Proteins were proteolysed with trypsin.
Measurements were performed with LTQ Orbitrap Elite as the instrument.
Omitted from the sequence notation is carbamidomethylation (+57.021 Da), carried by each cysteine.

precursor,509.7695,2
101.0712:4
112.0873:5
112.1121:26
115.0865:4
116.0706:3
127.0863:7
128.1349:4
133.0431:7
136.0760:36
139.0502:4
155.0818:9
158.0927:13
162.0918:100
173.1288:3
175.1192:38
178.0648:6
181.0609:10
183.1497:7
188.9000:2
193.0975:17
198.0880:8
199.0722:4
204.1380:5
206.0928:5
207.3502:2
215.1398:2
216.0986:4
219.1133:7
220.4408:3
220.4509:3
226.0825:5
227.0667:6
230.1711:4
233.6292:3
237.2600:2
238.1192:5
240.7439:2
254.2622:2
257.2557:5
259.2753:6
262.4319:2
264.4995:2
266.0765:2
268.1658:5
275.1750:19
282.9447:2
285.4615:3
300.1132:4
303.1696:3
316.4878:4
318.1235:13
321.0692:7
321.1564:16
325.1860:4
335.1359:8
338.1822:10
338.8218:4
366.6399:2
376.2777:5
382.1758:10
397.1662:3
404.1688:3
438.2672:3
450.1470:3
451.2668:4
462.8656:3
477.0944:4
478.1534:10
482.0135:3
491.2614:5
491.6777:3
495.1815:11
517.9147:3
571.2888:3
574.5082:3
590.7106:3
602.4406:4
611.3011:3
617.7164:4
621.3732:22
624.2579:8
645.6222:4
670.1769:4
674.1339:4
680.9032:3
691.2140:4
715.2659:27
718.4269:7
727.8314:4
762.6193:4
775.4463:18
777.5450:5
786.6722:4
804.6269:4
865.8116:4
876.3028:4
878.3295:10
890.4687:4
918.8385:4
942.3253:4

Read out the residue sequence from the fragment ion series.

The neutral mass of the precursor (m/z 509.7695, 2+) is 1017.524 Da.

y series, read from the C-terminus, starting from water plus a proton (19.018):
y1 175.1192: +156.1014 = R
y2 338.1822: +163.0630 = Y
y3 451.2668: +113.0846 = L/I
y5 621.3732: +170.1064 = a mass that would fit A + V, or G + L/I
y6 718.4269: +97.0537 = P
y7 775.4463: +57.0194 = G
y8 890.4687: +115.0224 = D
What is left from the last y ion to MH+: 128.06 = Q

What the steps support is QDGP{170.1064}LYR; they leave the rest open. I and L are not distinguished.

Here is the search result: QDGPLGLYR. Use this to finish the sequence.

170.1064: LG, 170.106 by calculation
Total: 1017.524 Da calculated, 1017.524 Da from the precursor.

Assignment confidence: almost certain, 99%
Identified fragments:
mz,ion
175.1192,y1
338.1822,y2
451.2668,y3
621.3732,y5
718.4269,y6
775.4463,y7
890.4687,y8
158.0927,y1-NH3
321.1564,y2-NH3
491.2614,y4-NH3
226.0825,b2-H2O
227.0667,b2-NH3
101.0712,a1
216.0986,a2
268.1658,int GPL
325.1860,int GPLG
112.0873,Imm-R-NH3
136.0760,Imm-Y